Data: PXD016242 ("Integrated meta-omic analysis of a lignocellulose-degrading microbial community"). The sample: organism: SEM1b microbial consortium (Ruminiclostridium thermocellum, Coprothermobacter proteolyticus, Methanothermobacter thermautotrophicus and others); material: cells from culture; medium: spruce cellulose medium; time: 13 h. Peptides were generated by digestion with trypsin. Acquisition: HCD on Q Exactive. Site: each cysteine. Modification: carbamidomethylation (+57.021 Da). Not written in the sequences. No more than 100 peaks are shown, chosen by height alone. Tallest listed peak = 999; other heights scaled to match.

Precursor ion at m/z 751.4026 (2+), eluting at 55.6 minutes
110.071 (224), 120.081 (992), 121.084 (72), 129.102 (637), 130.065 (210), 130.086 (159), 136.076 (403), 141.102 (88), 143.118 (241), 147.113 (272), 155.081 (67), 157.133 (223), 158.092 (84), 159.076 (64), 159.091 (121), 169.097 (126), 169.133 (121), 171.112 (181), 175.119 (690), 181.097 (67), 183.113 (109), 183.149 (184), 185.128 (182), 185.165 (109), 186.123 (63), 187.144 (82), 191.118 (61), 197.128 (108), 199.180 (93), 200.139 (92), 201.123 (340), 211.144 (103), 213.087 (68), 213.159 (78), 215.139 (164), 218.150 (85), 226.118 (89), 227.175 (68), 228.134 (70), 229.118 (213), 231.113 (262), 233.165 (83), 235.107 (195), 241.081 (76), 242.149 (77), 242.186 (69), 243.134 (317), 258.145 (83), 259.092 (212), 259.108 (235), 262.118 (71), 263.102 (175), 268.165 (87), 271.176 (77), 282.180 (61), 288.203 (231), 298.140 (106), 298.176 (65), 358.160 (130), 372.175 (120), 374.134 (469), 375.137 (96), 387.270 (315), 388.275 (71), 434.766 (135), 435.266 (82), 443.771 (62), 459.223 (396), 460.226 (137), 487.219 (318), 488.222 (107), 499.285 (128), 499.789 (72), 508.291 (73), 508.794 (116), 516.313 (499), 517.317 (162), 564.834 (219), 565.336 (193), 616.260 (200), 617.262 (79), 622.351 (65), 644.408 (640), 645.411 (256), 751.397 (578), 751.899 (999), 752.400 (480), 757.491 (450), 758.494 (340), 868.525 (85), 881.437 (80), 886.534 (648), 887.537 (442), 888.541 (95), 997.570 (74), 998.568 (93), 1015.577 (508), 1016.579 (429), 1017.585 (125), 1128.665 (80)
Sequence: (-17.03)-QFDLEELKEVLR - 99%
Modifications: cyclisation to pyroglutamate on the N-terminus
Monoisotopic mass: 1500.7824 Da
Share of listed intensity explained: 73%
From protein: Aspartate-semialdehyde dehydrogenase (asd, A3DE16)
Peak annotations: 175.119 (y1), 288.203 (y2), 387.270 (y3), 516.313 (y4), 644.408 (y5), 757.491 (y6), 886.534 (y7), 443.771 (y7 2+), 1015.577 (y8), 508.291 (y8 2+), 1128.665 (y9), 564.834 (y9 2+), 622.351 (y10 2+), 259.108 (b2), 374.134 (b3), 487.219 (b4), 616.260 (b5), 158.092 (y1-NH3), 271.176 (y2-NH3), 499.285 (y4-NH3), 868.525 (y7-H2O), 434.766 (y7-H2O 2+), 997.570 (y8-H2O), 231.113 (a2), 459.223 (a4), 751.397 (p 2+), 185.165 (int. VL-CO), 201.123 (int. DL-CO), 213.159 (int. VL), 215.139 (int. LE-CO), 229.118 (int. DL), 235.107 (int. FD-CO), 241.081 (int. EE-H2O), 242.186 (int. LK), 243.134 (int. LE), 258.145 (int. KE), 259.092 (int. EE), 263.102 (int. FD), 358.160 (int. DLE), 372.175 (int. LEE), 120.081 (imm F), 121.084 (imm F 13C), 375.137 (b3 13C), 388.275 (y3 13C), 435.266 (y7-H2O 2+ 13C), 460.226 (a4 13C), 488.222 (b4 13C), 517.317 (y4 13C), 565.336 (y9 2+ 13C), 617.262 (b5 13C), 645.411 (y5 13C), 751.899 (p 2+ 13C), 752.400 (p 2+ 13C2), 758.494 (y6 13C), 887.537 (y7 13C), 888.541 (y7 13C2), 1016.579 (y8 13C), 1017.585 (y8 13C2)